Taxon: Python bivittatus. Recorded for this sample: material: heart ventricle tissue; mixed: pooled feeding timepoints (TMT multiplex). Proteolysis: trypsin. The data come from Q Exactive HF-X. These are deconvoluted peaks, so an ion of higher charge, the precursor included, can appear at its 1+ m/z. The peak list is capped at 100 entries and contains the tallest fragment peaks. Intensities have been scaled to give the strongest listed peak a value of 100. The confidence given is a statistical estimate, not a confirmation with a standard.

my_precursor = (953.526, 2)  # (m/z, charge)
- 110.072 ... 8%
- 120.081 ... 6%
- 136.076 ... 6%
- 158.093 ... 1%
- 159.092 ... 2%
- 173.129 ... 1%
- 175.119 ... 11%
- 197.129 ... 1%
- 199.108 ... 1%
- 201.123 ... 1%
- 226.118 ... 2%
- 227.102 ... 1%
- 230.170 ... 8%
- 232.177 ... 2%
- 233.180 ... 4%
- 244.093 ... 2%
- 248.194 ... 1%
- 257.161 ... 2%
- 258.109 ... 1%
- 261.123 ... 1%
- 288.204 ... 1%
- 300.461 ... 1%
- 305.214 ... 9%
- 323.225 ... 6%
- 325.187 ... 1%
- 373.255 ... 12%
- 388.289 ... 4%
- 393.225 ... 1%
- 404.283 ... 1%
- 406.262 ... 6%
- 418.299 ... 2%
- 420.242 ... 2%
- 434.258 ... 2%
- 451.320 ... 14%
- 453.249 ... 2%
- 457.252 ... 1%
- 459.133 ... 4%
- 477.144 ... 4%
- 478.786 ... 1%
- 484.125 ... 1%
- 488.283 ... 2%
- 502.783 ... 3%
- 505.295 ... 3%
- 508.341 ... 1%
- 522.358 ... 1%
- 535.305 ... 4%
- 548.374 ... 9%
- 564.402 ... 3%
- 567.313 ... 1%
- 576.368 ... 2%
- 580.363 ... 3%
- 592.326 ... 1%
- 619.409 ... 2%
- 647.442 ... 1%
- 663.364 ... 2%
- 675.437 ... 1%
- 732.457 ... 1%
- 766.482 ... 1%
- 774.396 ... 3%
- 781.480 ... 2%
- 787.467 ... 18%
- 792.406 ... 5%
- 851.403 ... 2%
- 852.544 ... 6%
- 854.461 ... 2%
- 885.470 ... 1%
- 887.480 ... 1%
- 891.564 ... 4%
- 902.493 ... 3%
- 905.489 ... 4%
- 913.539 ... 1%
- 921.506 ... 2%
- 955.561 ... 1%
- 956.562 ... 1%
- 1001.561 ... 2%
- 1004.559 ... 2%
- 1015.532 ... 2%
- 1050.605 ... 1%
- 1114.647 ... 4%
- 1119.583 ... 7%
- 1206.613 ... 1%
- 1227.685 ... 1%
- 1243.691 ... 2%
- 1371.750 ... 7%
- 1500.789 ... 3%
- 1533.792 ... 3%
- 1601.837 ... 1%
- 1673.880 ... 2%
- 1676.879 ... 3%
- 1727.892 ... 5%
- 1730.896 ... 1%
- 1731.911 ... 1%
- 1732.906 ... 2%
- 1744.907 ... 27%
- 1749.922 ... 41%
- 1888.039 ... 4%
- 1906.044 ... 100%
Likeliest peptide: [TMTpro]-TEGAELVDSVLDVVR 0.99
Chemical formula: C76[13C]7H141N19[15N]2O29 | Theoretical neutral mass: 1905.0380 Da | Share of listed intensity explained: 47% | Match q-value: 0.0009 | Peptide ends: one end was not made by the enzyme | Stretches of unproven order: V10-L11
Ions assigned: y1+ 175.119 | y3+ 373.255 | y4+ 488.283 | y7+ 787.467 | y8+ 902.493 | y9+ 1001.561 | y10+ 1114.647 | y11+ 1243.691 | y13+ 1371.750 | y14+ 1500.789 | b1+ 406.262 | b2+ 535.305 | b3+ 592.326 | b4+ 663.364 | b5+ 792.406 | b6+ 905.489 | b7+ 1004.559 | b8+ 1119.583 | b9+ 1206.613 | b12+ 1533.792 | y1-NH3+ 158.093 | y2-NH3+ 257.161 | y8-NH3+ 885.470 | b5-H2O+ 774.396 | b6-H2O+ 887.480 | p+ 1906.044 | int EGA 258.109 | cleaved tag 305.214